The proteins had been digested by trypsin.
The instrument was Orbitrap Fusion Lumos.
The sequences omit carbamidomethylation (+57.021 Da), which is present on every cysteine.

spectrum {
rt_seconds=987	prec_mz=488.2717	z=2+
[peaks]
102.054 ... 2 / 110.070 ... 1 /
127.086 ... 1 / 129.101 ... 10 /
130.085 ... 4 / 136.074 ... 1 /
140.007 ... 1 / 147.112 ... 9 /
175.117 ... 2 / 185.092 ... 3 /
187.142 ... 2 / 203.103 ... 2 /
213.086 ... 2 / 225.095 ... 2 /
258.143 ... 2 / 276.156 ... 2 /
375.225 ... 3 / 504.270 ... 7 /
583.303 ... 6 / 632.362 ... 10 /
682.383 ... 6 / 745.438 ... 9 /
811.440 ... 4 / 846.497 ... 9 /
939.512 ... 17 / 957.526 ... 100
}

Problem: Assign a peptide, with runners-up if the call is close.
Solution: ETLKEVEK
Conf.: almost certain, 99%

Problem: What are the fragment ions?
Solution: {"a1": 102.054, "y1-18": 129.101, "y1-17": 130.085, "y1": 147.112, "a2": 203.103, "b2-18": 213.086, "y2-18": 258.143, "y2": 276.156, "y3": 375.225, "y4": 504.270, "b5-18": 583.303, "y5": 632.362, "b6-18": 682.383, "y6": 745.438, "y7": 846.497}